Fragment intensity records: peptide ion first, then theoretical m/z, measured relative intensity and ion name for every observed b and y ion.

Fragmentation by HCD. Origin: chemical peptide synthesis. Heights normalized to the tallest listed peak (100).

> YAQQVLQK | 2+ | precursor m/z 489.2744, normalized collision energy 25
BEGIN PEAKS
147.113  38 (y1)
235.108  100 (b2)
244.166  1 (y4(2+))
275.171  29 (y2)
308.195  1 (y5(2+))
363.166  24 (b3)
372.224  61 (y6(2+))
388.255  42 (y3)
407.743  17 (y7(2+))
487.324  32 (y4)
491.225  12 (b4)
590.293  14 (b5)
615.382  51 (y5)
703.377  7 (b6)
743.441  96 (y6)
814.478  51 (y7)
831.436  6 (b7)
END PEAKS

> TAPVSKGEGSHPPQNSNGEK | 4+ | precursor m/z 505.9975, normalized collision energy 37
BEGIN PEAKS
147.113  27 (y1)
173.092  40 (b2)
276.155  5 (y2)
333.177  10 (y3)
437.207  36 (y8(2+))
447.220  9 (y4)
485.733  100 (y9(2+))
522.582  4 (y15(3+))
525.590  4 (b16(3+))
534.252  11 (y5)
551.592  16 (y16(3+))
584.615  9 (y17(3+))
616.966  10 (y18(3+))
626.289  10 (y12(2+))
648.295  16 (y6)
719.321  43 (y14(2+))
776.353  8 (y7)
783.369  16 (y15(2+))
826.885  35 (y16(2+))
873.406  44 (y8)
873.414  44 (b18(2+))
876.419  8 (y17(2+))
970.459  79 (y9)
END PEAKS

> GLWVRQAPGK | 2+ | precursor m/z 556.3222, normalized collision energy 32
BEGIN PEAKS
147.113  71 (y1)
171.113  15 (b2)
204.134  20 (y2)
301.187  100 (y3)
357.192  18 (b3)
372.224  6 (y4)
406.232  6 (b7(2+))
454.759  5 (b8(2+))
456.261  6 (b4)
471.269  80 (y8(2+))
483.269  9 (b9(2+))
500.283  13 (y5)
527.811  16 (y9(2+))
612.362  10 (b5)
656.384  33 (y6)
740.420  18 (b6)
755.452  33 (y7)
811.457  93 (b7)
941.532  47 (y8)
965.532  28 (b9)
END PEAKS